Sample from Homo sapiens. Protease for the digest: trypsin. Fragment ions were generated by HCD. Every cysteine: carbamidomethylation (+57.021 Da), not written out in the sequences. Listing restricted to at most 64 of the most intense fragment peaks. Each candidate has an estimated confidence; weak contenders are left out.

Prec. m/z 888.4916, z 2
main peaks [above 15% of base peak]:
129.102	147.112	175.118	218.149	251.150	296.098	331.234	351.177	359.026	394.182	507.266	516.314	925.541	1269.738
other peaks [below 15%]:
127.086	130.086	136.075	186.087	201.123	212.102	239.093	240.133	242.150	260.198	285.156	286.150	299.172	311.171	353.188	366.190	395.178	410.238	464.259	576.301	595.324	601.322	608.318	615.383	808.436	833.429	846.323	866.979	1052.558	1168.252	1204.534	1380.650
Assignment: [Carbamyl]-GGVHLTKDPNVVGQLAK
How sure: very strong, 99%
Mass error: -0.2 ppm; Protein: Succinate--CoA ligase [GDP-forming] subunit beta, mitochondrial (SUCLG2, Q96I99); Protein's organism: Homo sapiens; Measured neutral mass: 1774.969 Da
Annotated peaks: y1 = 147.11 | y2 = 218.15 | y3 = 331.23 | y5 = 516.31 | y6 = 615.38 | y9 = 925.54 | b4 = 394.18 | b5 = 507.27 | b6 = 608.32 | y1-H2O = 129.10 | y1-NH3 = 130.09 | y2-NH3 = 201.12 | b8-H2O = 833.43 | a4 = 366.19 | int(GQ) = 186.09 | int(PN) = 212.10 | int(QL) = 242.15 | int(HL) = 251.15 | int(VGQ) = 285.16 | int(GQL) = 299.17 | int(PNV) = 311.17 | int(PNVV) = 410.24